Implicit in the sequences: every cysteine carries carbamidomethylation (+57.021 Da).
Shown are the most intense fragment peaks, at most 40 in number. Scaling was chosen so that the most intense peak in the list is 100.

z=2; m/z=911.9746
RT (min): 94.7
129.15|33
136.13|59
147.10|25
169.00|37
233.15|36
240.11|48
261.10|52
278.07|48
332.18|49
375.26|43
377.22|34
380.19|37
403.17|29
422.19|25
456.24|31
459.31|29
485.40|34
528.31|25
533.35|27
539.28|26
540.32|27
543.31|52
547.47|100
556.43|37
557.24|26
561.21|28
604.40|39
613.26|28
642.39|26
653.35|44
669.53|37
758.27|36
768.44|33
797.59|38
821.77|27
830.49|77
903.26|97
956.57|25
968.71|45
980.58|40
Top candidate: YPAAGTPNALVDLYVMK (99%)
Modifications: none; Formula: C84H131N19O24S; Theoretical neutral mass: 1821.9335 Da; Precursor error: +0.6 ppm; Explained intensity: 47%; Bond coverage: 13 of 16; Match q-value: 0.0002
Fragment assignments: 147.10 [y1], 278.07 [y2], 377.22 [y3], 540.32 [y4], 653.35 [y5], 768.44 [y6], 980.58 [y8], 830.49 [y16++], 261.10 [b2], 332.18 [b3], 403.17 [b4], 561.21 [b6], 956.57 [b10], 129.15 [y1-H2O], 543.31 [b6-H2O], 233.15 [a2], 533.35 [a6], 903.26 [parent-H2O++]

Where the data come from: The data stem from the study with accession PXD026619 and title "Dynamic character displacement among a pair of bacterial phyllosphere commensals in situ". The study covers Rhizobium sp. Leaf68 and Sphingomonas sp. Leaf257. The digestion used trypsin. For these measurements the instrument was Orbitrap Fusion and fragmentation was done by HCD. Expect fragment mass errors of up to 0.5 m/z.